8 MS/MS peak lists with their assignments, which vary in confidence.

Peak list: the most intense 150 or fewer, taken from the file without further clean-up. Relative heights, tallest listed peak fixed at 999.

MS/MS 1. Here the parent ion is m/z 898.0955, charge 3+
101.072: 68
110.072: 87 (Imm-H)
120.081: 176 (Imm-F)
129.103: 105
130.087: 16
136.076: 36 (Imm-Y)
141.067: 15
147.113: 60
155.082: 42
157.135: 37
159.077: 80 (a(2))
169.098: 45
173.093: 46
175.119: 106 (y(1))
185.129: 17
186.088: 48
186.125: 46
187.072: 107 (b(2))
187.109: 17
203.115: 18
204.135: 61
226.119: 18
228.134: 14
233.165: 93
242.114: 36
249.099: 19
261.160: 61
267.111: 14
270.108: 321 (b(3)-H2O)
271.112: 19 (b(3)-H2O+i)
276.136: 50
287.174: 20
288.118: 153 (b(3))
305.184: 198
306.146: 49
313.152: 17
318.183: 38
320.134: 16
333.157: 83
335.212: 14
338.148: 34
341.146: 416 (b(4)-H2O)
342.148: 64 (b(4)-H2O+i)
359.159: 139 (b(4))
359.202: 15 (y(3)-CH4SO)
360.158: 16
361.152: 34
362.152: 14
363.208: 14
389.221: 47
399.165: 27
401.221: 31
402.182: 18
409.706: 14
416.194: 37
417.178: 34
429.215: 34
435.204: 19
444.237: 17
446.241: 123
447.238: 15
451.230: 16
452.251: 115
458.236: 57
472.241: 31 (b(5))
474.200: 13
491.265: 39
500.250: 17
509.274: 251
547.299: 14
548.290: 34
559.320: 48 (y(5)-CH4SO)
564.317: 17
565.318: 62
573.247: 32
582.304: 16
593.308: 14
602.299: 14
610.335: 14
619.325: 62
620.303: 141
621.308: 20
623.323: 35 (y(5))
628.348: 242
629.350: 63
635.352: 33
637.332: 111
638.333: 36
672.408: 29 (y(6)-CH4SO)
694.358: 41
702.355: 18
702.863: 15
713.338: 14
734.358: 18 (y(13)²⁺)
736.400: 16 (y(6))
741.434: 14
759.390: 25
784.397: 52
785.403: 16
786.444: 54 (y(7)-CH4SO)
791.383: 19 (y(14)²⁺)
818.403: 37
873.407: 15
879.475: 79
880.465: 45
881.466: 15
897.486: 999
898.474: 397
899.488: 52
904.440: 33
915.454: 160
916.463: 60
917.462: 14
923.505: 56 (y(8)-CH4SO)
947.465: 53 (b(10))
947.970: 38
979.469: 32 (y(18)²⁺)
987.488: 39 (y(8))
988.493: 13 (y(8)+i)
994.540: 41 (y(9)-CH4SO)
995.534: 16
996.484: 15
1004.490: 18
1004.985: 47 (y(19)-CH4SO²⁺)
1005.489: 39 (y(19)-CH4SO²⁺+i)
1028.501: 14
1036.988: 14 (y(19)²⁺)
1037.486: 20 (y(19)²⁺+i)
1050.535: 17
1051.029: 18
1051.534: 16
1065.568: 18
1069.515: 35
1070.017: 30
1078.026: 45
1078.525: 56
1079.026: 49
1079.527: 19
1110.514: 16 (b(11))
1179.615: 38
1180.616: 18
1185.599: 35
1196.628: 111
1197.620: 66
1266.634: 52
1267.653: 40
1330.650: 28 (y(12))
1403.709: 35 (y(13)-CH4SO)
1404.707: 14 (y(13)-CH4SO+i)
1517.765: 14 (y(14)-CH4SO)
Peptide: DATAIFN(+0.98)GGVYNHSNAAHNLLSTM(+15.99)R selected as M+1
Estimated probability: 0.65
Other possibilities: DATAIFNGGVYNHSNAAHNLLSTM(+15.99)R selected as M+2 (0.25)
The 1 Da shift has two readings: isotope or deamidation.
Protein match: Acyl-CoA desaturase (NCU05259, Q7S8C6)
Location: 399-423
Species: Neurospora crassa

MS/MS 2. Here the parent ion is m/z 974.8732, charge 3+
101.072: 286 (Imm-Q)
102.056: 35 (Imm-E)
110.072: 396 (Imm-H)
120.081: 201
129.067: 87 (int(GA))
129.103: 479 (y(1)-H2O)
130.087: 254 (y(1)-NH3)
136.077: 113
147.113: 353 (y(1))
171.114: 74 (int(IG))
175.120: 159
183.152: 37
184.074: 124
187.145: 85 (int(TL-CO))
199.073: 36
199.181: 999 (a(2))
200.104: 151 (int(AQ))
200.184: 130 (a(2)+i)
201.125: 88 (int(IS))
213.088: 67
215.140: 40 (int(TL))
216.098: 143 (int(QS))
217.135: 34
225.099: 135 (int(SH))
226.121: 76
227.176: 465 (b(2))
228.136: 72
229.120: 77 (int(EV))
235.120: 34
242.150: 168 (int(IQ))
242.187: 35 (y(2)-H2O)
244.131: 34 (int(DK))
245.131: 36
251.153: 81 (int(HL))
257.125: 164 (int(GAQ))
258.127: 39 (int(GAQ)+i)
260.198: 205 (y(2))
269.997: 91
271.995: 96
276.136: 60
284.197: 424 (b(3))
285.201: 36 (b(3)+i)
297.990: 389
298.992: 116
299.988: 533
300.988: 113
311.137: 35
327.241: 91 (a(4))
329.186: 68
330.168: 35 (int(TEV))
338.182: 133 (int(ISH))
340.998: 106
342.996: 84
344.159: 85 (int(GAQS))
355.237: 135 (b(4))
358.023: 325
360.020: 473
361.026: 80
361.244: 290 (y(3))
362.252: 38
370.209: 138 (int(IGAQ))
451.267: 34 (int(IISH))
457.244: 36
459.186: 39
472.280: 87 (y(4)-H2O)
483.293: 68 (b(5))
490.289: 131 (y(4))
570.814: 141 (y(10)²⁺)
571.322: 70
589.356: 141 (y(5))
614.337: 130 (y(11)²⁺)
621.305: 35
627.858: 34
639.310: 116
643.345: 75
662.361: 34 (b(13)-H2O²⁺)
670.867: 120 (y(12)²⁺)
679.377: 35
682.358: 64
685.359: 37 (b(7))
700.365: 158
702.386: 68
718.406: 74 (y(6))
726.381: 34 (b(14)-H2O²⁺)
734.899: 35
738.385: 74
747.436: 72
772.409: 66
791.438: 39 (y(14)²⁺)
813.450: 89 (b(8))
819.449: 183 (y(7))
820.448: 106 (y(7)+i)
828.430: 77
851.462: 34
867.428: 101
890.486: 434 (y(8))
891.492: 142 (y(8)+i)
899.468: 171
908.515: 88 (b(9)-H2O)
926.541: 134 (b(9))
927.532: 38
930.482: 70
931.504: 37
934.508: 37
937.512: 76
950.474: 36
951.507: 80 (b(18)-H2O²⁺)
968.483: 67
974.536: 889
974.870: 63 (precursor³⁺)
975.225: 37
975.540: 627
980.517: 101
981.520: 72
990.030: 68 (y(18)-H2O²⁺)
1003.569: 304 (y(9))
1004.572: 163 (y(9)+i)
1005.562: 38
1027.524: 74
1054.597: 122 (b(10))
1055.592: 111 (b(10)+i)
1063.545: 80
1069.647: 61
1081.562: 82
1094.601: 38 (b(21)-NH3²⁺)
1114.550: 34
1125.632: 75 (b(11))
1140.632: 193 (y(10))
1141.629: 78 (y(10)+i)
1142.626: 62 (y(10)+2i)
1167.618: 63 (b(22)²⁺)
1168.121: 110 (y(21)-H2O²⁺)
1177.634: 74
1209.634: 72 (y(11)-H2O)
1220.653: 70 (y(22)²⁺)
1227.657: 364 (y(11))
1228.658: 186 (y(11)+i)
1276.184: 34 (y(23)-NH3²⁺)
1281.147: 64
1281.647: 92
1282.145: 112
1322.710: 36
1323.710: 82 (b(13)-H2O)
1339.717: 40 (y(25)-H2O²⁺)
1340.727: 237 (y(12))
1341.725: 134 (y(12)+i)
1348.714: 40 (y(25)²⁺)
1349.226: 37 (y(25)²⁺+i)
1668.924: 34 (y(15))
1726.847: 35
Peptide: IIGAQSDKIQAQ(+0.98)SQIISHLATEVETLK
Estimated probability: 0.40
Other possibilities: IIGAQSDKIQAQSQ(+0.98)IISHLATEVETLK (0.30); IIGAQSDKIQAQSQIISHLATEVETLK selected as M+1 (0.20)
The 1 Da shift has two readings: isotope or deamidation.
Protein match: Coronin (crn, Q7RXM4)
Location: 554-580
Species: Neurospora crassa

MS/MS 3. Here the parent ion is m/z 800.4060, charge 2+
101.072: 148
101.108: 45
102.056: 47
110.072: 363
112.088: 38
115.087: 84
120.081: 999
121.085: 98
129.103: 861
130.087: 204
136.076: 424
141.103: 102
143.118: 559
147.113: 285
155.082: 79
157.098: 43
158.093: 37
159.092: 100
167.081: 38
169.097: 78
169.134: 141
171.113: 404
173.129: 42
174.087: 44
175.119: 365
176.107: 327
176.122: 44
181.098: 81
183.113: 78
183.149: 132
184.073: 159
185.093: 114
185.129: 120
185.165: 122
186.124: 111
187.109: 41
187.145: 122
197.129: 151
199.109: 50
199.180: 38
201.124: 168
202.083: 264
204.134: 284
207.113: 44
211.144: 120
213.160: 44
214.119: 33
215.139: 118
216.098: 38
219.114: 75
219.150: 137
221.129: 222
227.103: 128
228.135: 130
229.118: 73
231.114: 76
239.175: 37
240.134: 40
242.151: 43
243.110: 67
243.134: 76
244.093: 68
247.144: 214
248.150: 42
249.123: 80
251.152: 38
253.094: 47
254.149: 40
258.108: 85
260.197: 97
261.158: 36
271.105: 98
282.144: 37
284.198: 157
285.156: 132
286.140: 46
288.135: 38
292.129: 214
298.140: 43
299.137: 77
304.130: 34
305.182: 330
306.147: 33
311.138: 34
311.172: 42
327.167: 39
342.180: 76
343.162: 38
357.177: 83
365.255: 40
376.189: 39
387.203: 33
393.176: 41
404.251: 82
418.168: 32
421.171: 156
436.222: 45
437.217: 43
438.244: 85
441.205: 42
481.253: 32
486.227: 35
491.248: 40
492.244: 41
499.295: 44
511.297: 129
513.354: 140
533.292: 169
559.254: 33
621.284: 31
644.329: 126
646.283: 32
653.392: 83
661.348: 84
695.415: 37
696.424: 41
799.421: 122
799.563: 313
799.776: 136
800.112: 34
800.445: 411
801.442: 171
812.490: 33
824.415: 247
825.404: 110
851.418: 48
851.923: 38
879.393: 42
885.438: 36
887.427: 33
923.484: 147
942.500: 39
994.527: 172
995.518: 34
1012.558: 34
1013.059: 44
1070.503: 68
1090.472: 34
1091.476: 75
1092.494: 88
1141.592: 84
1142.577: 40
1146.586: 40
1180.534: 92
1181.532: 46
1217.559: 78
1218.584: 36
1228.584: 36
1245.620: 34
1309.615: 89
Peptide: no peptide assigned

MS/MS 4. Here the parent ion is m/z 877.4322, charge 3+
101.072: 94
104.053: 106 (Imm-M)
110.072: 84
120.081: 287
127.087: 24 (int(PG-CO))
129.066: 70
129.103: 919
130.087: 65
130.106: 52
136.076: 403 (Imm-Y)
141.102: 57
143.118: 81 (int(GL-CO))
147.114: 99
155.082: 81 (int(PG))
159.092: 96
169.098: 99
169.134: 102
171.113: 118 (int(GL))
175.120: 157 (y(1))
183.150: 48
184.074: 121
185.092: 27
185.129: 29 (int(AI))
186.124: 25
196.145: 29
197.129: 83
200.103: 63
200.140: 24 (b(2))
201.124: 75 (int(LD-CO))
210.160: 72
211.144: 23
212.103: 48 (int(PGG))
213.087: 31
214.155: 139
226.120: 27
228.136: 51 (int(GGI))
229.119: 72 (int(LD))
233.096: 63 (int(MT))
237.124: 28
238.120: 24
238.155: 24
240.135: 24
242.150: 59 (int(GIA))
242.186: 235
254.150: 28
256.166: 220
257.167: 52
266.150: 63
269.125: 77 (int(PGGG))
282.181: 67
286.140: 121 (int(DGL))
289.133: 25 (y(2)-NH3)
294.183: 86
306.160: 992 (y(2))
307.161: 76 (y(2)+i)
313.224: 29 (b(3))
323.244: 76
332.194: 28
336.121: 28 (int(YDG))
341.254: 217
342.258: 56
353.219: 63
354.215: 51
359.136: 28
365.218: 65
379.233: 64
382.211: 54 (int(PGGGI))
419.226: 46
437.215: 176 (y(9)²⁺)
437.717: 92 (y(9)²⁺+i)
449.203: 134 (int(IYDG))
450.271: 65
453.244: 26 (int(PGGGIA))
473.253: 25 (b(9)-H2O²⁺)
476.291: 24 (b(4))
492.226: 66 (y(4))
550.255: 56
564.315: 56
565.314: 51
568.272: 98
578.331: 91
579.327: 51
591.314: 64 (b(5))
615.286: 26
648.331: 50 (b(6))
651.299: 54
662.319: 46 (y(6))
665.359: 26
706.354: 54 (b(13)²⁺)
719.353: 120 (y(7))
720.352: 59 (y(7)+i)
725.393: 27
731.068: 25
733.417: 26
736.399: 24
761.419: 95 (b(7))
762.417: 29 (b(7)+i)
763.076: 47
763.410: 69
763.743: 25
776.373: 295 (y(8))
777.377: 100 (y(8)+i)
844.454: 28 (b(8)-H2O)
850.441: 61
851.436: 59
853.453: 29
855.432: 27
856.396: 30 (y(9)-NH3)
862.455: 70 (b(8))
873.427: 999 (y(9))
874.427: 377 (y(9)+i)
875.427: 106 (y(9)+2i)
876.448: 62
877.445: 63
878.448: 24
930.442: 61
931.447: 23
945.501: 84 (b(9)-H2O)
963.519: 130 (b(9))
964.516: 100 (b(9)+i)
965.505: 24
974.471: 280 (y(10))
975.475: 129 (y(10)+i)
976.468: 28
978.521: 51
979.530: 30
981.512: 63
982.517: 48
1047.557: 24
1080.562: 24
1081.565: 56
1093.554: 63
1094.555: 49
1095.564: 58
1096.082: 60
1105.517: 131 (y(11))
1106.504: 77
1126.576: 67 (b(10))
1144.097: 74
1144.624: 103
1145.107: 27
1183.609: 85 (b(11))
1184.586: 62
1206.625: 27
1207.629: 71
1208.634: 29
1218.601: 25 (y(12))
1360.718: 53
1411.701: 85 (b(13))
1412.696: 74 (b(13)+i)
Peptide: KAIYDGLTTYGLDLMTPGGGIADMR selected as M+1
Estimated probability: 0.99
Other possibilities: nothing close
Modified residues: none
Protein match: T-complex protein 1 subunit beta (NCU02207, Q7S465)
Location: 464-488
Species: Neurospora crassa

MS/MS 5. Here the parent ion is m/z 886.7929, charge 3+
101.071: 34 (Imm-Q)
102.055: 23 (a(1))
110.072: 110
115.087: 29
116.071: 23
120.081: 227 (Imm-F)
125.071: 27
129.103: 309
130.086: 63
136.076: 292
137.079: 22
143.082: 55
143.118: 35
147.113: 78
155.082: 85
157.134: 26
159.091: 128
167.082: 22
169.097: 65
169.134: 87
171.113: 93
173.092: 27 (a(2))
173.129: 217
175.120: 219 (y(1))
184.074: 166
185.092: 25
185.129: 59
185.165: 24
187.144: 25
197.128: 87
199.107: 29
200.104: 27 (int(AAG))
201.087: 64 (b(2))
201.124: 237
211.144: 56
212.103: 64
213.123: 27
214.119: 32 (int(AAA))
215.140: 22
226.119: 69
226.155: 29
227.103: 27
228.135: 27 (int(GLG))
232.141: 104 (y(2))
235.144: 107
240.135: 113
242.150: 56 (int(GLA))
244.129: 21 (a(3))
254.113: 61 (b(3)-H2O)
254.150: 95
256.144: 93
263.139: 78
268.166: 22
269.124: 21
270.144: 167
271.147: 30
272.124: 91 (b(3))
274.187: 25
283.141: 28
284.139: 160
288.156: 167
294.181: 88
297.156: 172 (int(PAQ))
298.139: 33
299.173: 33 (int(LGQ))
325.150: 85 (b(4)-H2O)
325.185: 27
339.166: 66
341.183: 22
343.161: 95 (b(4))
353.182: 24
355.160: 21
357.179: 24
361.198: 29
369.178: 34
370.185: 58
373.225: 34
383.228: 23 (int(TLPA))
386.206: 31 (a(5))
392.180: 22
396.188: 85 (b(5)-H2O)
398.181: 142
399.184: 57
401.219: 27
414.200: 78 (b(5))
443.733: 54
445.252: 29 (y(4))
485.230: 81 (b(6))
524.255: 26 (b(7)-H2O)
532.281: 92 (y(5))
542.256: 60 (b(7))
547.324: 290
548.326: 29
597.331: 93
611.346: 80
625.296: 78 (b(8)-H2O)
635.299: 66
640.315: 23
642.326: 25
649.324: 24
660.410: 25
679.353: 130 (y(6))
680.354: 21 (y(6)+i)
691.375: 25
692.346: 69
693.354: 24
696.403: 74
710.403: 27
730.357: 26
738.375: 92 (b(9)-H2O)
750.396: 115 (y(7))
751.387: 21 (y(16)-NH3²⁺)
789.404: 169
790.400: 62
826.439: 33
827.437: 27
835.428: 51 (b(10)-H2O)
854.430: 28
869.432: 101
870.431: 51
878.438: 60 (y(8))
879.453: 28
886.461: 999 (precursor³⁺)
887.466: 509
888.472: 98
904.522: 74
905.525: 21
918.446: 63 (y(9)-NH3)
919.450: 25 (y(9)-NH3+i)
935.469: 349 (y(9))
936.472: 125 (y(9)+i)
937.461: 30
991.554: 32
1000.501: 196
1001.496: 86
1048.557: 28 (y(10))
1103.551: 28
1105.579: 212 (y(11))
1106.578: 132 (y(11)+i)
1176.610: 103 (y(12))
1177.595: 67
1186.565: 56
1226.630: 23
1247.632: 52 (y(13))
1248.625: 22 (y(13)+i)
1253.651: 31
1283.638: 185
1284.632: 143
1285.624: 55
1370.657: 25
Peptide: EAAAAAGTLPAQSTGLAAGLGQAFSNVGR selected as M+1
Estimated probability: 0.95
Other possibilities: nothing close
Modified residues: none
Protein match: Protein transporter sec72 (NCU07658, Q7SAX4)
Location: 830-858
Species: Neurospora crassa

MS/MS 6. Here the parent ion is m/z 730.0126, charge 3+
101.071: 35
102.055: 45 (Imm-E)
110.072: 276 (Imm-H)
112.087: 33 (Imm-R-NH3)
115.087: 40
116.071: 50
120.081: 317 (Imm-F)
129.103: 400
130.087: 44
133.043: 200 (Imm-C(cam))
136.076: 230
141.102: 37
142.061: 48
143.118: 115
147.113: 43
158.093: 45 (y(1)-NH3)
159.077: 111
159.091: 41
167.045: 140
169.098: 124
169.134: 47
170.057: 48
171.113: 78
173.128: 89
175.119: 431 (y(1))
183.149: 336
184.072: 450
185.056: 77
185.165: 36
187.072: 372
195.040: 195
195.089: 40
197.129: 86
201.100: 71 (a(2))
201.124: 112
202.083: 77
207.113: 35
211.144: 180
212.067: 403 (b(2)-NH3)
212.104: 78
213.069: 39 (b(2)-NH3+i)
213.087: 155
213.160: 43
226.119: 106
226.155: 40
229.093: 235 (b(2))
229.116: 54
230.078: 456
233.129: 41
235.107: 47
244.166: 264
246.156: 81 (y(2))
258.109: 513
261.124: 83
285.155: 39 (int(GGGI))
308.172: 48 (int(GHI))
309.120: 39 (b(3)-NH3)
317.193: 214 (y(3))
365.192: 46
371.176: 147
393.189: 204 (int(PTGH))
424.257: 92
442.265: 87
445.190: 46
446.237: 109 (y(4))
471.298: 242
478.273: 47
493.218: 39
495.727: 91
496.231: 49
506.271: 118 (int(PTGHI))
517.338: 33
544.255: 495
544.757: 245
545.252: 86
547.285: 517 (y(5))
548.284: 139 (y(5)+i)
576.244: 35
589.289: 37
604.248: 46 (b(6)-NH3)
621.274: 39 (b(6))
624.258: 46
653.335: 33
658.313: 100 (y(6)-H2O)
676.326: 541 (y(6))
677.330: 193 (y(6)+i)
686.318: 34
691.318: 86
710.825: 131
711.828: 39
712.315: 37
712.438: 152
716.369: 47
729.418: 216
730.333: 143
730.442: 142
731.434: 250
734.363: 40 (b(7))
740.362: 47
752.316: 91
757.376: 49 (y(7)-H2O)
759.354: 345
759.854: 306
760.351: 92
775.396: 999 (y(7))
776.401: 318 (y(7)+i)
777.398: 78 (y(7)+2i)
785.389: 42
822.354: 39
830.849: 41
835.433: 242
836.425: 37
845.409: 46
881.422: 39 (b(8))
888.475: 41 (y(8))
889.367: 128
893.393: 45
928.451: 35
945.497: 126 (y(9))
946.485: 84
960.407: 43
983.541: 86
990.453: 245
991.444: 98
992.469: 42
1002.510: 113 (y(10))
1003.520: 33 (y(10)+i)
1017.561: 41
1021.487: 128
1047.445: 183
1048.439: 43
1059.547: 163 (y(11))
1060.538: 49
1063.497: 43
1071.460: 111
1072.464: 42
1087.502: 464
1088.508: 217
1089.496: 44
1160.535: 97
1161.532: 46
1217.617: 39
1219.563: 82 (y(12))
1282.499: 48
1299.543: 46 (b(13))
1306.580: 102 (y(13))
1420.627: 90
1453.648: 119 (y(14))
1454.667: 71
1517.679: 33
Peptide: NNPTGHIFSC(+57.02)GGGIVETEAAR selected as M+1
Estimated probability: 0.95
Other possibilities: nothing close
Modified residues: carbamidomethylation on C10
Protein match: Pentafunctional AROM polypeptide (aro-1, Q8X071)
Location: 927-947
Species: Neurospora crassa

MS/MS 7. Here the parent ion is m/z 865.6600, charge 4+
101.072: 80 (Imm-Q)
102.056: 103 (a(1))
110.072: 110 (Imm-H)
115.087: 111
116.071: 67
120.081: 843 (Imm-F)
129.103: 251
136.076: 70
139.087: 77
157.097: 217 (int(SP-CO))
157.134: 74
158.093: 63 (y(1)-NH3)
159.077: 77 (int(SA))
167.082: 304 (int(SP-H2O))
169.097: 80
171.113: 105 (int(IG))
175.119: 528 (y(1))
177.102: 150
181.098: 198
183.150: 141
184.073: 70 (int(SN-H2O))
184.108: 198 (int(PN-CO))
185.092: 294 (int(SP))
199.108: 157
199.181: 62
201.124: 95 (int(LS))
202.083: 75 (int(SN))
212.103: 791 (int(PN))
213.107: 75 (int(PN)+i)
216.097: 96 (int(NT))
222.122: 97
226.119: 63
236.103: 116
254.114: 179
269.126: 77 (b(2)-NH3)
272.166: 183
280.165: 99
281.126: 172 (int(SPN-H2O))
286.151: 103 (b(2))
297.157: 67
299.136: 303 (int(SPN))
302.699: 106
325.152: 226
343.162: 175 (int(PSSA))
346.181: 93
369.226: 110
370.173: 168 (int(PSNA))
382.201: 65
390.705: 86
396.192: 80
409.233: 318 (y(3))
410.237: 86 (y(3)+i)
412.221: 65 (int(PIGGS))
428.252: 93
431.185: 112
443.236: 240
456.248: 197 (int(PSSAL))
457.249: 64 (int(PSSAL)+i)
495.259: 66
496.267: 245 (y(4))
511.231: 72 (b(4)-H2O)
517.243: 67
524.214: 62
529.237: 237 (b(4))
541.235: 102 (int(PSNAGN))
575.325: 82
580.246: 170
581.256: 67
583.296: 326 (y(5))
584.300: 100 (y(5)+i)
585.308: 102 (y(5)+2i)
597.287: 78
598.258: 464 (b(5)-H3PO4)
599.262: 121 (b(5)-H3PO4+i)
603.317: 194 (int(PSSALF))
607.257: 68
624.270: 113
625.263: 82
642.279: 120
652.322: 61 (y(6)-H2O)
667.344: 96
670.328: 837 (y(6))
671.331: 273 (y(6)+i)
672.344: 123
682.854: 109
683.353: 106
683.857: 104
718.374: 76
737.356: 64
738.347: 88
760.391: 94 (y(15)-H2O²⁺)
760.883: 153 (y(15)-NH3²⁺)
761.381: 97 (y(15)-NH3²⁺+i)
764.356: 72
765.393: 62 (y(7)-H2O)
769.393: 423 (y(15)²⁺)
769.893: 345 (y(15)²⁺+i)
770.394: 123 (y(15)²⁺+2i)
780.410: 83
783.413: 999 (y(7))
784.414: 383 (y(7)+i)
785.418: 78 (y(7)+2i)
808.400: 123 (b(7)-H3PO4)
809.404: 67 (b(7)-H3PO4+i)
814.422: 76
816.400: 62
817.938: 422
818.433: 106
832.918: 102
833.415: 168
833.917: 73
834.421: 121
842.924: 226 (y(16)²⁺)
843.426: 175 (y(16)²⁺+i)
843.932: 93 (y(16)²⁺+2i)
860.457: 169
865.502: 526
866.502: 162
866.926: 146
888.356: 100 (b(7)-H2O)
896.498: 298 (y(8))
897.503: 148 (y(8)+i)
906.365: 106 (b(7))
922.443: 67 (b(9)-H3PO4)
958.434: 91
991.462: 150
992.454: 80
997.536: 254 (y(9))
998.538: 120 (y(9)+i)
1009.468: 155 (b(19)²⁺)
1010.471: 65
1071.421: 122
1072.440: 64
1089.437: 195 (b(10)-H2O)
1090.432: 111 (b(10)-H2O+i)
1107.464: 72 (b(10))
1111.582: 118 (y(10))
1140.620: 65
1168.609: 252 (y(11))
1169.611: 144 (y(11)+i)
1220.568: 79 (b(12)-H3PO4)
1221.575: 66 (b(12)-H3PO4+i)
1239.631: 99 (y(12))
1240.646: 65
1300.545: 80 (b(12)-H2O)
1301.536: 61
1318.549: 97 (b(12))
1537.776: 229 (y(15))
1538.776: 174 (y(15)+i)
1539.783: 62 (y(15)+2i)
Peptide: ERQDS(+79.97)PIGGSPNPSSALFPSNAGNTILSSSPHR selected as M+2
Estimated probability: 0.95
Other possibilities: nothing close
Modified residues: phosphorylation on S5
Protein match: mitogen-activated protein kinase (mik-1, V5ILP2)
Location: 473-505
Species: Neurospora crassa

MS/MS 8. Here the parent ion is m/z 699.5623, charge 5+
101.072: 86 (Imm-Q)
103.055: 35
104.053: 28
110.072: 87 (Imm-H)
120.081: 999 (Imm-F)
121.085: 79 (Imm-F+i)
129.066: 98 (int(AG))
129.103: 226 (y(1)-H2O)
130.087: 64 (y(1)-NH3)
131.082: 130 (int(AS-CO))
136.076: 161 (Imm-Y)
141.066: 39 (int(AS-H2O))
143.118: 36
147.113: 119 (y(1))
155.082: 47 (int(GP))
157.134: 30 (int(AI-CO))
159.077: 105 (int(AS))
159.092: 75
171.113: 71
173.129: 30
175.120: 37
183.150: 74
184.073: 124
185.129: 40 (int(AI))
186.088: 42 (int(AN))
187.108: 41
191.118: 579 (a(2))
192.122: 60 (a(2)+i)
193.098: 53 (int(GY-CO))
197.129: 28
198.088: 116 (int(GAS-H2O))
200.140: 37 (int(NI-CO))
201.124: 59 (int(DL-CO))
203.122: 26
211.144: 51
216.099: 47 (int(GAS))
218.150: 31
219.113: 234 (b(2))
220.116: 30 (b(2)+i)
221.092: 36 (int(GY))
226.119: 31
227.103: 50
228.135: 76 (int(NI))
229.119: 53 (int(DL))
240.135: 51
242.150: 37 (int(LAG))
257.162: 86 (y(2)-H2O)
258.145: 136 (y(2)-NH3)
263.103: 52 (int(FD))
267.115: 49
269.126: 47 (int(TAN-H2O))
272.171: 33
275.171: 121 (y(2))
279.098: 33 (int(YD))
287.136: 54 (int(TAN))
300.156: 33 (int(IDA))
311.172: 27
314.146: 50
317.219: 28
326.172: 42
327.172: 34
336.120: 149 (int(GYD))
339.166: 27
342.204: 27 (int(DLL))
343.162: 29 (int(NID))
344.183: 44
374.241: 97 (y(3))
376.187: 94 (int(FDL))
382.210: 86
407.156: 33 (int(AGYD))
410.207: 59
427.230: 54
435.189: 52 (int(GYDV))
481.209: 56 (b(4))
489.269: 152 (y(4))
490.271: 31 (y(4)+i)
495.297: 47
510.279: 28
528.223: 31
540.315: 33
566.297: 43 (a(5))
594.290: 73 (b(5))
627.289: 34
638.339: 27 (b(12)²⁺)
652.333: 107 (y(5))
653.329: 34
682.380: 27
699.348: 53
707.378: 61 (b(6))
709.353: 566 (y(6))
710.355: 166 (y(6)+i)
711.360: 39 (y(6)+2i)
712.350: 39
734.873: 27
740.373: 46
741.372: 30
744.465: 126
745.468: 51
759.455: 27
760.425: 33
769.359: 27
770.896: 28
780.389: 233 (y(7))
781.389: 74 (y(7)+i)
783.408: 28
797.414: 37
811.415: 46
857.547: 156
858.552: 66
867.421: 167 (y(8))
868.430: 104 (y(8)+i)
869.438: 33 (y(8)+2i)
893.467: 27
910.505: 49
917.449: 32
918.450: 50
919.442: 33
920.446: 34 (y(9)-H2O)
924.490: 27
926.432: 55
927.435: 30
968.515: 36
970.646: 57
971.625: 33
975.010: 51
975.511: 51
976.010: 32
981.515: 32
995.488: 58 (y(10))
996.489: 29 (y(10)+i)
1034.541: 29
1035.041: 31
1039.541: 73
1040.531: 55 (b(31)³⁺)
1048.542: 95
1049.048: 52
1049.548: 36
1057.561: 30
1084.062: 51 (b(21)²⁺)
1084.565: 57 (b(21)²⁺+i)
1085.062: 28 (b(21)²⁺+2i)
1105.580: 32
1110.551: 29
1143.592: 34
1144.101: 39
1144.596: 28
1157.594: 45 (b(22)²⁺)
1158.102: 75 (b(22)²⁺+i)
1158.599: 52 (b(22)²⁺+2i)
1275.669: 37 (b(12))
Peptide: AFFDLLKGPTANIDAIVGHEGFLAGASAGYDVQK selected as M+1
Estimated probability: 0.90
Other possibilities: nothing close
Modified residues: none
Protein match: Mitochondrial outer membrane protein porin (B7H23.070, P07144)
Location: 126-159
Species: Neurospora crassa

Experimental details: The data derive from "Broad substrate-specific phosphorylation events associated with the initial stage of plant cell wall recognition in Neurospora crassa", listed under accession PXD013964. The specimen is from Neurospora crassa. The protease here was trypsin. Spectra from Q Exactive.